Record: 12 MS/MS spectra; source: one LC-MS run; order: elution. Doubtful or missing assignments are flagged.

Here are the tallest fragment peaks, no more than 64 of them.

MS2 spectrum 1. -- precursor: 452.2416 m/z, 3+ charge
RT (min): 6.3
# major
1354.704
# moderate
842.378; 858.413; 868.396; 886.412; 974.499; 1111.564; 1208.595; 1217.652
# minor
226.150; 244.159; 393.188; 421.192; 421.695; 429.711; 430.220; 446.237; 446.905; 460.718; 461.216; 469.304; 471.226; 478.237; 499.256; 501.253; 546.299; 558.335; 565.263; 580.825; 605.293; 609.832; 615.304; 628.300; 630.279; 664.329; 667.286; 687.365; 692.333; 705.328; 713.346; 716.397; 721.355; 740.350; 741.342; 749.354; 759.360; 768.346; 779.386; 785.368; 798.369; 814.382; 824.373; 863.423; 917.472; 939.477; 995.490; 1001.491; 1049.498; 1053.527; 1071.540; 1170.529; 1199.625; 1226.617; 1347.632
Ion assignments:
- y2+ +PK, 244.159
- y4+ +PK, 469.304
- y10++, 580.825
- y11+ +G, 1217.652
- b7+, 785.368
- b7++, 393.188
- b8+ +T, 886.412
- b10+ +PK, 1111.564
- b11+ +P, 1208.595
- y2-H2O+, 226.150
- y11-H2O+, 1199.625
- b6-NH3+, 667.286
- b7-NH3+, 768.346
- b8-H2O+, 868.396
- a8+, 858.413
- precursor-H2O+++, 446.237
- precursor+, 1354.704
Likeliest peptide: HGFREGTTPKPK
Certainty: 55%
Neutral mass: 1353.703 Da

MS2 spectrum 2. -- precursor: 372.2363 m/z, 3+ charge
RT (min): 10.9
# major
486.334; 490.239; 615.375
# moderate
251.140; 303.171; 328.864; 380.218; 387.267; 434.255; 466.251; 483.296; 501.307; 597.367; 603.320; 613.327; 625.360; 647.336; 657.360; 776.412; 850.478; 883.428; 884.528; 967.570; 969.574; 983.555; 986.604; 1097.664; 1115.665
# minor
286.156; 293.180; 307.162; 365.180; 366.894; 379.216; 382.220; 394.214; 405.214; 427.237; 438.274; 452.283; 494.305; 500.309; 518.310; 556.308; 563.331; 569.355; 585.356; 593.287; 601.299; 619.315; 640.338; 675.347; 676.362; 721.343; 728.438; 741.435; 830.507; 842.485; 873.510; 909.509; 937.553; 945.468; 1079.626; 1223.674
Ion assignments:
- y3+ +RVL, 387.267
- y4+ +V, 486.334
- y5+ +E, 615.375
- y7+ +SK, 830.507
- y8+ +R, 986.604
- b4+, 500.309
- b6+ +EV, 728.438
- b7+ +R, 884.528
- y5-H2O+, 597.367
- y8-NH3+, 969.574
- b4-NH3+, 483.296
- b7-NH3++, 434.255
Likeliest peptide: KRSKEVRVL
Certainty: 95%
Modifications: none
Formula: C48H91N17O13
Share of listed intensity explained: 33%
Species: Homo sapiens
Neutral mass: 1113.687 Da

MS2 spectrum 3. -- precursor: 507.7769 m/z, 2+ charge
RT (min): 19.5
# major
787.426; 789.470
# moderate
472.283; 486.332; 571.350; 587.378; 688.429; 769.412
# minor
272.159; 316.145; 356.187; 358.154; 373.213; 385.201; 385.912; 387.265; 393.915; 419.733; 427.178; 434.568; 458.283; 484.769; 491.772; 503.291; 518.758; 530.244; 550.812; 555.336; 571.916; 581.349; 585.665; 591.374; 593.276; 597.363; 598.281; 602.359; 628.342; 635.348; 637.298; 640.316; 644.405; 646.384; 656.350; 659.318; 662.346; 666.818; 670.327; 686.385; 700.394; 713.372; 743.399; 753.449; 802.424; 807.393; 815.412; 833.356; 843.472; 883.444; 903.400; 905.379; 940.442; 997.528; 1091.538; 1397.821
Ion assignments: no assignments
Likeliest peptide: none found
Neutral mass: 1013.539 Da

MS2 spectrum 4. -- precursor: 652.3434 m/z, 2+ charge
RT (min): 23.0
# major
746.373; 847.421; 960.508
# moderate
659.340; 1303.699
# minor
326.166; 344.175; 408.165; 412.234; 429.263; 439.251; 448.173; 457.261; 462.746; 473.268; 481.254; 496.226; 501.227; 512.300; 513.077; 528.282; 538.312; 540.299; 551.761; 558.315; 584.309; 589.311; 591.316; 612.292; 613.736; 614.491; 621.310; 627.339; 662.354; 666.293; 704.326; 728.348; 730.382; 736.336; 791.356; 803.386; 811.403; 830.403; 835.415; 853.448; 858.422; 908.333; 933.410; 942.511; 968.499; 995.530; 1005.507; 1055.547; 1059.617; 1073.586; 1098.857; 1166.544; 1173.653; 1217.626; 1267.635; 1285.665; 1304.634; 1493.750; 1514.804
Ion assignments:
- y6+, 659.340
- y7+ +S, 746.373
- y8+ +T, 847.421
- y9+ +L, 960.508
- y10+ +I, 1073.586
- b3+ +ETI, 344.175
- b4+ +L, 457.261
- b5+ +T, 558.315
- y5-H2O+, 584.309
- y8-NH3+, 830.403
- b3-H2O+, 326.166
- b4-H2O+, 439.251
- b5-H2O+, 540.299
- b6-H2O+, 627.339
- a4+, 429.263
Likeliest peptide: ETILTSGENLAR
Certainty: 99%
Modifications: none
Formula: C54H94N16O21
Share of listed intensity explained: 60%
Species: Homo sapiens
Neutral mass: 1302.672 Da

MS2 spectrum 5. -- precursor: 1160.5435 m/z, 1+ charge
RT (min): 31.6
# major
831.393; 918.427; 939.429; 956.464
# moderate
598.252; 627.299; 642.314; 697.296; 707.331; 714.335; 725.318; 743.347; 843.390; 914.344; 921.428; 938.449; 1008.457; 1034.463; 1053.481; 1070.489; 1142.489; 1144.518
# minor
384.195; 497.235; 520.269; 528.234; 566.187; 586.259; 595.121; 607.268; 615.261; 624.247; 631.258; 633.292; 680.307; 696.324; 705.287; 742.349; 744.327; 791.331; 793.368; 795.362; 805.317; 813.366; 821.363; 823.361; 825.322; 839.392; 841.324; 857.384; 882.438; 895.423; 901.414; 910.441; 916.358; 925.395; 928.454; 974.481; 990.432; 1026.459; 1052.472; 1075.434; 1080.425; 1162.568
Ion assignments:
- y5+, 633.292
- y7+ +PT, 831.393
- y8+ +S, 918.427
- b6+, 642.314
- b7+ +T, 743.347
- b8+ +N, 857.384
- b9+ +V, 956.464
- y7-H2O+, 813.366
- y8-NH3+, 901.414
- b8-H2O+, 839.392
- b9-H2O+, 938.449
- b9-NH3+, 939.429
- a9+, 928.454
- internal PTNTN, 528.234
- internal PTNTNV, 627.299
Likeliest peptide: EISPTNTNVW
Certainty: 95%
Modifications: none
Formula: C51H77N13O18
Share of listed intensity explained: 44%
Species: Homo sapiens
Neutral mass: 1159.536 Da
Likely co-fragmented peptide: HVFSDGVTNW (1+, m/z 1161.53): b3+ 384.195, b5+ 586.259, b7+ 742.349, b8+ 843.390, y8+ 925.395

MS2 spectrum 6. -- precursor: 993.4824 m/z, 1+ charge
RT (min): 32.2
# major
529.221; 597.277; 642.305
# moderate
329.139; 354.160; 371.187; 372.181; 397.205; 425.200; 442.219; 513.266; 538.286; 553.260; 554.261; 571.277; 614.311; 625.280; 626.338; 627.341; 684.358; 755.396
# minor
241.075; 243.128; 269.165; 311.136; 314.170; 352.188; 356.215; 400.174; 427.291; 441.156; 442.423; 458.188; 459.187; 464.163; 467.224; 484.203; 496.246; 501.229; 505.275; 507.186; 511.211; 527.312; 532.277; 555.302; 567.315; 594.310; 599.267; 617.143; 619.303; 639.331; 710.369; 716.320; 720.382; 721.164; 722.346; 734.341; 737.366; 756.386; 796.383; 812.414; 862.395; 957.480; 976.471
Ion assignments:
- y3+ +LGY, 352.188
- y5+ +EL, 594.310
- y6+ +Q, 722.346
- b4+, 400.174
- b5+ +E, 529.221
- b6+ +L, 642.305
- b7+ +L, 755.396
- b8+ +G, 812.414
- b5-H2O+, 511.211
- b6-NH3+, 625.280
- b7-H2O+, 737.366
- a4+, 372.181
- a5+, 501.229
- a6+, 614.311
- precursor-NH3+, 976.471
- internal EAQ-H2O, 311.136
- internal EAQ, 329.139
- internal ELL, 356.215
- internal QEL, 371.187
- internal EAQE, 458.188
Likeliest peptide: AEAQELLGY
Certainty: 80%
Alternatives: AEAGAELGLY, 10%
More than one peptide fits the precursor and some of the fragments.
Neutral mass: 992.475 Da

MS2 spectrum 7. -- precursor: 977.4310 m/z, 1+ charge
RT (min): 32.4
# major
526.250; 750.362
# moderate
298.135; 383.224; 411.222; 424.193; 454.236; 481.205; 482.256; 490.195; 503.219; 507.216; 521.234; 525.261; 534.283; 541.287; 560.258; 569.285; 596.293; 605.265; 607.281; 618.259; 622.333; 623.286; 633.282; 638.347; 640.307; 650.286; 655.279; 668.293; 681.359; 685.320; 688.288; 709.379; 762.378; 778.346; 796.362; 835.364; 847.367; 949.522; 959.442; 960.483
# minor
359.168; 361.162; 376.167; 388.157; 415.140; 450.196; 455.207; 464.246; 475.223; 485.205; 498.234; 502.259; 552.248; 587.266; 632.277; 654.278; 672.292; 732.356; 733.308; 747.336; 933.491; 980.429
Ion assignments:
- y6+, 688.288
- y7+ +F, 835.364
- b6+, 521.234
- b7+ +F, 668.293
- b8+ +Q, 796.362
- b6-H2O+, 503.219
- b7-H2O+, 650.286
- b8-H2O+, 778.346
- a7+, 640.307
- precursor-H2O+, 959.442
- internal SSFQ, 450.196
Likeliest peptide: AAFGSSFQY
Certainty: 95%
Modifications: none
Formula: C46H60N10O14
Share of listed intensity explained: 20%
Species: Homo sapiens
Neutral mass: 976.424 Da

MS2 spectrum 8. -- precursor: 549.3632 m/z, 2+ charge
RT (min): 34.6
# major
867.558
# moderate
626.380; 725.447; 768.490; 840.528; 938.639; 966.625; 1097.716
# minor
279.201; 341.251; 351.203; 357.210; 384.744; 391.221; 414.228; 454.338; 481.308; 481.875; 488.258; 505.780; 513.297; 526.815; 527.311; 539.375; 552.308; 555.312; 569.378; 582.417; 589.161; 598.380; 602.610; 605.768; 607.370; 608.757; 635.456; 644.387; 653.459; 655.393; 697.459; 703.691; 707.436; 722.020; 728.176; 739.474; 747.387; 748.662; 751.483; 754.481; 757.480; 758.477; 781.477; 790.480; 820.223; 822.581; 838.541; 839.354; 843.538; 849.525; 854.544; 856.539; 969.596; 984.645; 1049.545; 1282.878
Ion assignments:
- y6+, 644.387
- y7+ +L, 757.480
- y8+ +V, 856.539
- y9+ +K, 984.645
- b3+ +LKV, 341.251
- b4+ +L, 454.338
- b5+ +K, 582.417
- b6+ +A, 653.459
- b7+ +D, 768.490
- b7++, 384.744
- b8+ +V, 867.558
- b9+ +V, 966.625
- y6-H2O+, 626.380
- y7-H2O+, 739.474
- y8-H2O+, 838.541
- b6-H2O+, 635.456
- b7-NH3+, 751.483
- b8-H2O+, 849.525
- a9+, 938.639
- precursor+, 1097.716
- internal KADV, 414.228
Likeliest peptide: LKVLKADVVL
Certainty: 99%
Modifications: none
Formula: C52H96N12O13
Share of listed intensity explained: 52%
Species: Homo sapiens
Neutral mass: 1096.712 Da

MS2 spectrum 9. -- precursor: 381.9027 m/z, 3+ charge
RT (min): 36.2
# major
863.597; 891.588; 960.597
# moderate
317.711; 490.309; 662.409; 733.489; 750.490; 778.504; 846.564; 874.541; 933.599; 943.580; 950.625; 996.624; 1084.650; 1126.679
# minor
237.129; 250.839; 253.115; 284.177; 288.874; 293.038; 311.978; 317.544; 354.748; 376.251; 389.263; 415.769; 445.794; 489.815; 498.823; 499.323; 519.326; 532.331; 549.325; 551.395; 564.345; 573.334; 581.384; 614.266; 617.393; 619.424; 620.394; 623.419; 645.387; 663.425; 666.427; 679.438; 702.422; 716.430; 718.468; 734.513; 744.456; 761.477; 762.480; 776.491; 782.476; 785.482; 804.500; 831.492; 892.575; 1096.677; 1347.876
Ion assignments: no assignments
Likeliest peptide: unassigned
Neutral mass: 1142.686 Da

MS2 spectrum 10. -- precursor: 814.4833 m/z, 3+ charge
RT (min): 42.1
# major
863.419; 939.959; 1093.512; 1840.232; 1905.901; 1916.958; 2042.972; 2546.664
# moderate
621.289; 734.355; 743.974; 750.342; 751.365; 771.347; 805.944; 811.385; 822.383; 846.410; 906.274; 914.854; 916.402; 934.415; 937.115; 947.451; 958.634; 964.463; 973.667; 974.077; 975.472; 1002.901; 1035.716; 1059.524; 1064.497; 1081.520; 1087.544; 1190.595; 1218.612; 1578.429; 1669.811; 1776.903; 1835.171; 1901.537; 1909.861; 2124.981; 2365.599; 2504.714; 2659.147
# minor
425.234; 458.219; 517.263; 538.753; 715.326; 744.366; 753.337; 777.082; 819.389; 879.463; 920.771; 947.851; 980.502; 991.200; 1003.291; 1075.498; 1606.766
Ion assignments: no assignments
Likeliest peptide: unknown
Neutral mass: 2440.428 Da

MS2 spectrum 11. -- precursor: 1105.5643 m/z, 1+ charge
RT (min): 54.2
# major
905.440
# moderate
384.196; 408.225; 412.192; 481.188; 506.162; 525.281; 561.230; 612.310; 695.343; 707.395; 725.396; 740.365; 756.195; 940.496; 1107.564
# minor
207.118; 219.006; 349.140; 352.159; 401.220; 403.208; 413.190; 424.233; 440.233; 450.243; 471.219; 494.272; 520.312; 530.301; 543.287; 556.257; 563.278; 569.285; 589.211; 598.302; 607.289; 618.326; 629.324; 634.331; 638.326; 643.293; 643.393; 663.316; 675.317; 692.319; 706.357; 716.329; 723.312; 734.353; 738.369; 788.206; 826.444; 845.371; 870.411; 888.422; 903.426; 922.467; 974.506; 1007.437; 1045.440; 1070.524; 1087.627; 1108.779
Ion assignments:
- y4+, 494.272
- y8+, 905.440
- b6+, 612.310
- b7+ +I, 725.396
- b8+ +T, 826.444
- b9+ +N, 940.496
- y5-NH3+, 663.316
- y6-NH3+, 734.353
- y8-NH3+, 888.422
- b5-H2O+, 408.225
- b7-H2O+, 707.395
- b9-H2O+, 922.467
- internal WIT, 401.220
- internal PGAW, 412.192
- internal PGAWI, 525.281
- internal PGAW 13C, 413.190
Likeliest peptide: SIPGAWITNF
Certainty: 95%
Modifications: none
Formula: C53H76N12O14
Share of listed intensity explained: 40%
Species: Homo sapiens
Neutral mass: 1104.557 Da

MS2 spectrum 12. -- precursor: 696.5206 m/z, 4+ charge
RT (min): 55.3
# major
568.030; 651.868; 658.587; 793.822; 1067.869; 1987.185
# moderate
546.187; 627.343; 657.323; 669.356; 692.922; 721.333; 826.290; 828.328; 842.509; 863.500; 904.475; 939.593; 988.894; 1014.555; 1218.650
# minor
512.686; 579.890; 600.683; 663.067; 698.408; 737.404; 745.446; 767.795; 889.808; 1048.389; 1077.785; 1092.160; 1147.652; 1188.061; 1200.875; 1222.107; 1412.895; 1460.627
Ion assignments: no assignments
Likeliest peptide: unidentified
Neutral mass: 2782.053 Da

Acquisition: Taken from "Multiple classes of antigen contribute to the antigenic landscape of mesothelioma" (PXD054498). In terms of species, the sample is from Homo sapiens. The sample: material: pleural effusion cells; clinical group: epithelioid malignant pleural mesothelioma; extract: HLA class I peptides (W6/32 immunoprecipitation). The peptides went into the measurement without being digested by a protease. Note that the instrument was Bruker Daltonics timsTOF series.